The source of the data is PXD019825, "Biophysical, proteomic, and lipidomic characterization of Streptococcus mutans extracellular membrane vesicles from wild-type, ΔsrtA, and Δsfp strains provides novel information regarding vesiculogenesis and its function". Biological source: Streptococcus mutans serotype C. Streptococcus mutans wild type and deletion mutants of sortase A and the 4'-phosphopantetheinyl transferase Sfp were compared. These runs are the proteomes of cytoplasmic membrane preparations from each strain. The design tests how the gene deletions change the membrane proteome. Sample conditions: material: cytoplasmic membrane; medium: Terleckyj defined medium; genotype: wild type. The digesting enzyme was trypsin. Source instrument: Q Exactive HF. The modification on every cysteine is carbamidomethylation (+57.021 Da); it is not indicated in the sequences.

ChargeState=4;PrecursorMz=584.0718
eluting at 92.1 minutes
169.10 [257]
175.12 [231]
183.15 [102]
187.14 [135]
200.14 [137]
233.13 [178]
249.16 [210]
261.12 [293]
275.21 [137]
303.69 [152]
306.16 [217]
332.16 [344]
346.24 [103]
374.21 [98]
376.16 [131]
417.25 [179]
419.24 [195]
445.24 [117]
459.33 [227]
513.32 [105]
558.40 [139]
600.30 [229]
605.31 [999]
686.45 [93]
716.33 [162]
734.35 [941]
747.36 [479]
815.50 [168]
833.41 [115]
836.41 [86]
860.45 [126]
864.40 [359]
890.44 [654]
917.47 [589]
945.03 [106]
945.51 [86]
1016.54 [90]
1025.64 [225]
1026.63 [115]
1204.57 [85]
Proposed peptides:
* APYIPGWDTHGLPIEQVLAKK (prob. 99%)
PTMs: none; Formula: C110H169N27O29; Theoretical neutral mass: 2332.2580 Da; Share of listed intensity explained: 23%; Bonds covered: 10 of 20; Source protein: Isoleucine--tRNA ligase (ileS, Q8DVD3); Species: Streptococcus mutans; Precursor neutral mass: 2332.258 Da
Fragment assignments:
m/z 332.16: b3
m/z 169.10: b2
m/z 459.33: y4
m/z 1025.64: y9
m/z 417.25: a4
m/z 815.50: y7
m/z 558.40: y5
m/z 275.21: y2
m/z 445.24: b4
m/z 513.32: y9++
m/z 346.24: y3
m/z 374.21: internal PYI
m/z 686.45: y6
Likely interfering peptide: KADIGDFLGVEGEIMR, charge 3, m/z 583.97; its peaks: y1 175.12, b2 200.14, y2 306.16, y3 419.24, b6 600.30, y5 605.31, y6 734.35, b7 747.36, b8 860.45, y8 890.44, b9 917.47, b10 1016.54